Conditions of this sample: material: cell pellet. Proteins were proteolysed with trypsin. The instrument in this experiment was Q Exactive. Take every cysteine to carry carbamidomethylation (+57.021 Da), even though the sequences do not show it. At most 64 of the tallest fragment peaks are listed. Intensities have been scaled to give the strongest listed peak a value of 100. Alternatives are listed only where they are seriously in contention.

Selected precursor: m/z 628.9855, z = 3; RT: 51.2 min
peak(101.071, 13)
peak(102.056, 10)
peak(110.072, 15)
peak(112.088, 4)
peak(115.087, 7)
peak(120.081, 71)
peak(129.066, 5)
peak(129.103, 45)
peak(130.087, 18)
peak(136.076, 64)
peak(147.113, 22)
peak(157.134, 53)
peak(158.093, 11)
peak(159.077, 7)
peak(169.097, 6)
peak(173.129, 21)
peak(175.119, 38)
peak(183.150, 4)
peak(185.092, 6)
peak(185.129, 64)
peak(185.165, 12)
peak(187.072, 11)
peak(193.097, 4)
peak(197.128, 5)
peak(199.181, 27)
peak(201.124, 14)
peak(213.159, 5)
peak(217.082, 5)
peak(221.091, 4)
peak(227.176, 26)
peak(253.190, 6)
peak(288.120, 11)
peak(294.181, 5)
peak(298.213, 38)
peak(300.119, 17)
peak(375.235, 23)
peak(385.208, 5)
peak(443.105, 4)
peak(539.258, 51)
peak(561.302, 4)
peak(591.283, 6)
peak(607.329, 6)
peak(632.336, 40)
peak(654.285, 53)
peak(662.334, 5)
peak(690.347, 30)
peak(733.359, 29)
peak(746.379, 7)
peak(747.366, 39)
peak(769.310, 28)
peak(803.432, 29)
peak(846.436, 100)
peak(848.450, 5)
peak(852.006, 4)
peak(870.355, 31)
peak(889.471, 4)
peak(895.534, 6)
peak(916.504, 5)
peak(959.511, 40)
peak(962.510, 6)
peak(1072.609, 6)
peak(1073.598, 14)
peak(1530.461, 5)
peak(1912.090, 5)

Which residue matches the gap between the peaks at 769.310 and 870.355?
Taking the difference yields 101.045, in agreement with threonine (T), residue mass 101.048.

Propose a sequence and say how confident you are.
KFADEVIIVTDDGSYGR, almost certain, 99%

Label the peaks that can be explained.
120.08 imm. F, 136.08 imm. Y, 654.29 y6, 539.26 y5, 175.12 y1, 870.36 y8, 690.35 b6, 803.43 b7, 769.31 y7, 158.09 y1-NH3, 102.06 imm. E, 607.33 b11-H2O 2+, 591.28 b5, 112.09 imm. R-NH3

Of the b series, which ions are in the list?
b5, b6 and b7.